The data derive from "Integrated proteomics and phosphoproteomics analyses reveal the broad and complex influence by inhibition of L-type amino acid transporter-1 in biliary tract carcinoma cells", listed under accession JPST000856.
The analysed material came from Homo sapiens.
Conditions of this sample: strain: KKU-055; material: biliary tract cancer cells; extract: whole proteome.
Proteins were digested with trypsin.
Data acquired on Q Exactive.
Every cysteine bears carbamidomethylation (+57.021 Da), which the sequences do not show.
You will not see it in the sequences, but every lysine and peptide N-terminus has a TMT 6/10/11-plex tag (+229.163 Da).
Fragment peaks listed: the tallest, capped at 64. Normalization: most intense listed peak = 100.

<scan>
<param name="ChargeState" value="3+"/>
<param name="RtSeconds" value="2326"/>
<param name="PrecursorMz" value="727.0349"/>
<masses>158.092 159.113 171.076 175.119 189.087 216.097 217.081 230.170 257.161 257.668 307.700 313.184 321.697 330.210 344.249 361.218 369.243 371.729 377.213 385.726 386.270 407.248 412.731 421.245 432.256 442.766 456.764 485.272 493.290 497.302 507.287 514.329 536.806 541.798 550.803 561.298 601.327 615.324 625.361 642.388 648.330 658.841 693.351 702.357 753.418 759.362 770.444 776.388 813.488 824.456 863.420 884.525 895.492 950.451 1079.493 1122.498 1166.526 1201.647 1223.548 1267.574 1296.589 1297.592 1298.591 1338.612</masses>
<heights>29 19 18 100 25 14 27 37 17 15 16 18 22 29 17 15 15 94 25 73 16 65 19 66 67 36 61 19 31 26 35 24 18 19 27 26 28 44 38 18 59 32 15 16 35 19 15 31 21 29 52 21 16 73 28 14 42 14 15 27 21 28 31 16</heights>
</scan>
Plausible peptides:
  RQQQAATSESSQSEASVR	99%
Modifications: only the fixed ones
Matched intensity: 72%
Backbone bonds with an ion: 16 of 17
Observed mass: 2178.083 Da
Residues the ladder does not order: S16-V17
Assignments:
158.092: y1-NH3
171.076: TS-H2O internal
175.119: y1
189.087: TS internal
216.097: SQ internal
217.081: SE internal
230.170: cleaved tag
257.161: y2-NH3
257.668: b2²⁺
313.184: b3-NH3²⁺
321.697: b3²⁺
361.218: y3
377.213: b4-NH3²⁺
385.726: b4²⁺
386.270: b1
412.731: b5-NH3²⁺
421.245: b5²⁺
432.256: y4
456.764: b6²⁺
497.302: b2-NH3
507.287: b7²⁺
514.329: b2
541.798: b8-H2O²⁺
550.803: b8²⁺
561.298: y5
615.324: b9²⁺
625.361: b3-NH3
642.388: b3
648.330: y6
658.841: b10²⁺
693.351: b11-H2O²⁺
702.357: b11²⁺
753.418: b4-NH3
759.362: y7-NH3
770.444: b4
776.388: y7
824.456: b5-NH3
863.420: y8
895.492: b6-NH3
950.451: y9
1079.493: y10
1166.526: y11
1267.574: y12
1338.612: y13